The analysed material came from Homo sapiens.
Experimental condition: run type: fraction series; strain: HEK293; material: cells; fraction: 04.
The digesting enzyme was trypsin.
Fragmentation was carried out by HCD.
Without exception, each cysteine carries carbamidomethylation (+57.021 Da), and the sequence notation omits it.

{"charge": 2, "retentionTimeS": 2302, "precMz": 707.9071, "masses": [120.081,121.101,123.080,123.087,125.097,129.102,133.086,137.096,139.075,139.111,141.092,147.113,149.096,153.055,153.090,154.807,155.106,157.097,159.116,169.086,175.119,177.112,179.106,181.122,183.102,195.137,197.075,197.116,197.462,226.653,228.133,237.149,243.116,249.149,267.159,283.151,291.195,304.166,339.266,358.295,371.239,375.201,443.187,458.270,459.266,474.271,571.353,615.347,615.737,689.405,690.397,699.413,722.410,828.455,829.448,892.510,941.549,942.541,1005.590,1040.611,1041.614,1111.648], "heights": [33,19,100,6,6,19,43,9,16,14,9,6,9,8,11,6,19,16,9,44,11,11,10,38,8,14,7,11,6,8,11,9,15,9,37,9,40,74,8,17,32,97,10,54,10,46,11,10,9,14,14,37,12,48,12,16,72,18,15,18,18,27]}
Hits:
  [Carbamyl]-LFAVLEQLSPVR, 99%
Modifications: carbamylation on the N-terminus
Calculated monoisotopic mass: 1413.7980 Da
Bond coverage: 10 of 11
From protein: WD repeat-containing protein WRAP73 (WRAP73, Q9P2S5)
Precursor neutral mass: 1413.800 Da
Stretches of unproven order: P10-V11
Fragment ions: 175.12 = y1, 371.24 = y3, 458.27 = y4, 571.35 = y5, 699.41 = y6, 828.46 = y7, 941.55 = y8, 1040.61 = y9, 1111.65 = y10, 157.10 = b1, 304.17 = b2, 375.20 = b3, 474.27 = b4, 129.10 = a1, 120.08 = imm. F, 1041.61 = y9 M+1